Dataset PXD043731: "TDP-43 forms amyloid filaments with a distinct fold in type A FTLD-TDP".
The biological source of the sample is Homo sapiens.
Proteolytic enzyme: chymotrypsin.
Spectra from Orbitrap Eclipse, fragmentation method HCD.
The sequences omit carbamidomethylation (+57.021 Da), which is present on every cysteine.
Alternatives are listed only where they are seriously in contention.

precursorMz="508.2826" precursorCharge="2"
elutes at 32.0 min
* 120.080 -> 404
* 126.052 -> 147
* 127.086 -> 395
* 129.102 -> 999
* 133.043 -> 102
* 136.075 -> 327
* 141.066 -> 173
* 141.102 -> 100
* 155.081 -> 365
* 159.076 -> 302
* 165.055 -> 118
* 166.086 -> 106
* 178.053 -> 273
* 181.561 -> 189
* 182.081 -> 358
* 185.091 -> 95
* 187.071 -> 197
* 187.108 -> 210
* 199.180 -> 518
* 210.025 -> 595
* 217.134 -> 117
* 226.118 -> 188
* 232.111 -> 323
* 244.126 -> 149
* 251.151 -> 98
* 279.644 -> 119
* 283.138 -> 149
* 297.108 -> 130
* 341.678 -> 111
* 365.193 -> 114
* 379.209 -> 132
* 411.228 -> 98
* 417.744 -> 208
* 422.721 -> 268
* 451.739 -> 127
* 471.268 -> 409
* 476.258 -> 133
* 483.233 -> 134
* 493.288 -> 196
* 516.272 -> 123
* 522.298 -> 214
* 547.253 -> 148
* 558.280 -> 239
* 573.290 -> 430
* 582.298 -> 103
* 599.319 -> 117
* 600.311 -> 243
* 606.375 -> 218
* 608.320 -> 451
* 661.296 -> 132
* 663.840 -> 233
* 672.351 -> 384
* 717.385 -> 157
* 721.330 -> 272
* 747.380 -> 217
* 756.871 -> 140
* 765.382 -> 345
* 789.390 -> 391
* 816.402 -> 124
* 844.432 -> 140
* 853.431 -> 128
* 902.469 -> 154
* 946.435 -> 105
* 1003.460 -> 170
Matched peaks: 182.081 is y1, 297.108 is y2, 547.253 is y4, 661.296 is y5, 789.390 is y6, 902.469 is y7, 451.739 is y7++, 606.375 is b5, 417.744 is b7++, 199.180 is a2, 136.075 is immonium Y
Call: LLKNHLDY - 0.99
PTMs: none
Elemental formula: C47H74N12O13
Share of listed intensity explained: 19%
Cleavages seen: 7 of 7
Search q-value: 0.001
Source protein: Phosphatidylinositol 3,4,5-trisphosphate 3-phosphatase and dual-specificity protein phosphatase PTEN (PTEN, P60484)
Organism: Homo sapiens
Neutral mass: 1014.551 Da